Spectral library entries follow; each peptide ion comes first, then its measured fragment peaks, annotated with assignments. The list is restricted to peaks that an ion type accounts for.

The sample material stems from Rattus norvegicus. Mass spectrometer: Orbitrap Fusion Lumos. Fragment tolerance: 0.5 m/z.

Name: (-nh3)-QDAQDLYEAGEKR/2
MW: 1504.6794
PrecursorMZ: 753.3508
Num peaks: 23
136.1 241 immonium Y
175.2 305 y1
227.1 289 b2
270.1 149 a3
281.0 106 b3-NH3
298.1 557 b3
303.2 333 y2
426.1 389 b4
489.4 280 y4
524.1 374 b5-NH3
525.1 138 b5-NH3 iso1
541.2 698 b5
542.1 158 b5 iso1
560.1 654 y5
561.3 128 y5 iso1
672.3 139 y6-NH3
689.3 469 y6
690.3 138 y6 iso1
852.4 999 y7
853.3 252 y7 iso1
965.6 263 y8
1080.5 338 y9
1081.4 166 y9 iso1
Chance of being right: 99%